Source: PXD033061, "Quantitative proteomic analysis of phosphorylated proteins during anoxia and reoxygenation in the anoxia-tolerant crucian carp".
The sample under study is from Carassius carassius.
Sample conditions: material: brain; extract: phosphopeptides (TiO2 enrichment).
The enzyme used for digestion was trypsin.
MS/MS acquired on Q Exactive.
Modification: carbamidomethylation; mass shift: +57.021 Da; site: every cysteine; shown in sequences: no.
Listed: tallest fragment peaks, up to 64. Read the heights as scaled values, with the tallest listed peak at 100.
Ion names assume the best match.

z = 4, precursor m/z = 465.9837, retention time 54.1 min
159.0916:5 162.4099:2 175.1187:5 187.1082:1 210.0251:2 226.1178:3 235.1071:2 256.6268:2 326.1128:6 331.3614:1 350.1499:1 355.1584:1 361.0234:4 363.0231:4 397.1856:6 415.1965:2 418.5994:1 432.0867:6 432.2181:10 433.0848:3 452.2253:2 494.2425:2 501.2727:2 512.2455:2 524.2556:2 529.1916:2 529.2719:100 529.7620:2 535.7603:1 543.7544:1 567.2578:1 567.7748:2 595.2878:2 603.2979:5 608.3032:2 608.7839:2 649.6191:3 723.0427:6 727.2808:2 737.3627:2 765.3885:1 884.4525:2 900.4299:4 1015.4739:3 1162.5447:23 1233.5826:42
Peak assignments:
imm. W: 159.0916
y1: 175.1187
internal-PQ: 226.1178
y4-NH3++: 256.6268
internal-YW: 350.1499
internal-PQE: 355.1584
b6++: 415.1965
y3: 432.2181
y4-NH3: 512.2455
y4: 529.2719
b9-NH3++: 608.7839
b7: 1015.4739
b8: 1162.5447
b9: 1233.5826
Assignment: DRKHEYWFAVPQER
Certainty: almost certain, 99%
PTMs: none
Monoisotopic mass: 1859.9067 Da
Mass error: -0.5 ppm
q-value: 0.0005
Neutral mass: 1859.906 Da
Residues the ladder does not order: D1-Y6, Q12-E13